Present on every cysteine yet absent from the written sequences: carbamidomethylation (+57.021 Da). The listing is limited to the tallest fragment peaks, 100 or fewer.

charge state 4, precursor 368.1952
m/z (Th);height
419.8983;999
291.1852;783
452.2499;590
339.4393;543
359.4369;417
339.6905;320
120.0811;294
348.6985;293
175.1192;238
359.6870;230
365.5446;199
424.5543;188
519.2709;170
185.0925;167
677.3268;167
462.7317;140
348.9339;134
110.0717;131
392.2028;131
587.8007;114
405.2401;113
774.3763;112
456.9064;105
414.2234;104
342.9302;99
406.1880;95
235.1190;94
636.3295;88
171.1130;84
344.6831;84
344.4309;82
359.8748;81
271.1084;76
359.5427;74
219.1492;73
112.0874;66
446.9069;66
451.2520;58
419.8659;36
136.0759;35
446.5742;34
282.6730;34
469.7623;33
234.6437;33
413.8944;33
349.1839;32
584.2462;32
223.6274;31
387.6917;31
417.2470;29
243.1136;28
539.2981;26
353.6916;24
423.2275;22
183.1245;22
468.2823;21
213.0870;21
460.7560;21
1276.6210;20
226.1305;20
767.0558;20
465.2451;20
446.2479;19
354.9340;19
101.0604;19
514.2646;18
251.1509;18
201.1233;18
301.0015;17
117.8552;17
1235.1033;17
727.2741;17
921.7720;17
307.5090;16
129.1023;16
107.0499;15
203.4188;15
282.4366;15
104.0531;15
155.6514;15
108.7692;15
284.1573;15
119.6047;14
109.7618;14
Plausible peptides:
1) DPYRELDIHRR (very high)
Matched intensity: 56%
Protein: Autism susceptibility gene 2 protein (AUTS2, Q8WXX7)
Protein positions: 1077-1087
Protein's organism: Homo sapiens
Stretches of unproven order: H9-R10
Matched peaks: 419.8983 -> y9^3+, 291.1852 -> y4^2+, 452.2499 -> y10^3+, 339.4393 -> y10^4+, 339.6905 -> y5-H2O^2+, 348.6985 -> y5^2+, 175.1192 -> y1, 365.5446 -> y8^3+, 185.0925 -> a2, 110.0717 -> H immonium, 405.2401 -> y6^2+, 774.3763 -> b6, 112.0874 -> R-NH3 immonium, 451.2520 -> y3-NH3, 136.0759 -> Y immonium, 282.6730 -> y4-NH3^2+, 469.7623 -> y7^2+, 234.6437 -> y3^2+, 387.6917 -> b6^2+, 539.2981 -> y8-NH3^2+, 468.2823 -> y3, 213.0870 -> b2, 460.7560 -> y7-H2O^2+, 226.1305 -> y3-NH3^2+, 514.2646 -> int. RELD, 251.1509 -> int. IH

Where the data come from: Sample origin: Homo sapiens. Experimental condition: strain: U2OS; material: cells; method: Q Exactive HF; fraction: F3. The protein sample was treated with trypsin for digestion. Which fragmentation method? HCD.